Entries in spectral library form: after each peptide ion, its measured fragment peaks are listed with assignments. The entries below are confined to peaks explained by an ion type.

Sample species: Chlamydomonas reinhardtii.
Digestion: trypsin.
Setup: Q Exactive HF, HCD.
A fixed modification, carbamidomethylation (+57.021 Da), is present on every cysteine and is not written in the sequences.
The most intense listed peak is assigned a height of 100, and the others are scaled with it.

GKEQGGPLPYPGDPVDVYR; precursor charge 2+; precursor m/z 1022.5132
175.119	25	y1
186.124	9	b2
297.156	20	b3-H2O
315.166	10	b3
338.185	9	y2
437.250	33	y3
552.283	8	y4
748.398	100	y6
767.402	19	b8
1017.499	43	y9
1027.517	11	b10
1277.606	51	y11
1278.620	58	b13-H2O
1279.606	19	b13-NH3
1296.612	13	b13
1297.607	15	b13 M+1
1487.739	11	y13
1488.743	13	y13 M+1
1601.779	13	y15
Reliability: 0.99

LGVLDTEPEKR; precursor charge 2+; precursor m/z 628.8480
129.102	37	internal GV-CO
143.119	13	a2
157.097	12	internal GV
158.092	9	y1-NH3
171.113	41	b2
175.119	100	y1
185.165	17	internal VL-CO
213.160	14	internal VL
229.117	12	internal LD
270.181	99	b3
303.213	38	y2
355.271	23	a4
383.264	22	b4
385.208	9	internal GVLD
494.258	28	y8(2+)
512.285	7	y4-NH3
529.309	67	y4
572.306	11	y10(2+)
658.348	9	y5
759.401	63	y6
874.427	88	y7
987.508	75	y8
1143.590	11	y10
Reliability: 0.99

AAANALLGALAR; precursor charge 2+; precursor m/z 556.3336
115.087	41	a2
143.082	61	b2
158.092	16	y1-NH3
175.119	57	y1
214.119	21	b3
242.149	35	internal LGA
257.124	43	internal AAN
311.135	18	b4-NH3
328.163	21	b4
382.171	16	b5-NH3
399.199	17	b5
487.299	85	y5
600.383	100	y6
713.468	65	y7
784.502	41	y8
898.547	27	y9
Reliability: 0.99

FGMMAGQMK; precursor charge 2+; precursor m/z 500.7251
101.071	4	immonium Q
104.053	43	immonium M
120.081	100	immonium F
129.102	17	y1-H2O
130.087	7	y1-NH3
147.113	16	y1
177.102	10	a2
205.097	22	b2
257.125	9	internal AGQ
278.153	10	y2
336.138	6	b3
388.164	7	internal MAGQ
389.183	4	y3-NH3
463.235	12	y4
534.271	22	y5
665.311	19	y6
796.352	7	y7
853.374	14	y8
Reliability: 0.99

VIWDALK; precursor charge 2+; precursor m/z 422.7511
129.102	17	y1-H2O
130.086	6	y1-NH3
147.113	17	y1
159.092	15	immonium W
185.165	100	a2
213.160	12	b2
260.197	17	y2
302.114	22	internal WD
331.234	21	y3
373.150	51	internal WDA
446.260	12	y4
486.233	8	internal IWDA
632.340	52	y5
745.421	16	y6
Reliability: 0.99